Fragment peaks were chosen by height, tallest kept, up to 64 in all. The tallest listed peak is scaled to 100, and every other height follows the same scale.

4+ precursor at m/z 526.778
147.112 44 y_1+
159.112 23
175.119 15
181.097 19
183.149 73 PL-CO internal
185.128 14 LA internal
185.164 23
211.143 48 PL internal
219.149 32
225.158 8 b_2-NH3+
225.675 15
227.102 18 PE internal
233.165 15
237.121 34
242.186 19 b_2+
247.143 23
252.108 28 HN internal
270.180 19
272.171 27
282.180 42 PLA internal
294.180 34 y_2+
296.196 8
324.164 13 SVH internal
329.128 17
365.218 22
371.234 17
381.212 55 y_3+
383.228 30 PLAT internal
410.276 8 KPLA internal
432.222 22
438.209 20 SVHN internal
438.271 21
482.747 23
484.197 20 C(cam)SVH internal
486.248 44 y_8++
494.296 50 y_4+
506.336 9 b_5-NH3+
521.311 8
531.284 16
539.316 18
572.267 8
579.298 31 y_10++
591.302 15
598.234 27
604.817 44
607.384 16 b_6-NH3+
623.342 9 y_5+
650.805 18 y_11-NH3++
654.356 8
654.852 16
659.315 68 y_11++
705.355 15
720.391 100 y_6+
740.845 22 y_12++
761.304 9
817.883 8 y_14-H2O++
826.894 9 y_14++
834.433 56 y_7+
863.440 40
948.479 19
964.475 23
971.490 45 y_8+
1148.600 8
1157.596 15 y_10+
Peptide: LKPLATYC(cam)SVHNPEISFK (99%)
Formula: C96H150N24O27S; Backbone bonds with an ion: 13 of 17; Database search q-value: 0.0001; Source protein: Nucleoside-triphosphatase 2 (NTP1, Q27895); Location: 389-406

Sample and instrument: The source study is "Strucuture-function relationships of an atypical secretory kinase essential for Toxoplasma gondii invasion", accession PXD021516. Taxonomy: Toxoplasma gondii GT1. Toxoplasma gondii tachyzoites with the rhoptry kinase RON13 knocked down were compared with parental parasites. RON4 was immunoprecipitated and analysed by mass spectrometry to study the RON complex. The study aims to show how RON13 affects phosphorylation and invasion. Proteins were subjected to digestion with trypsin. Analysis was carried out on Q Exactive Plus.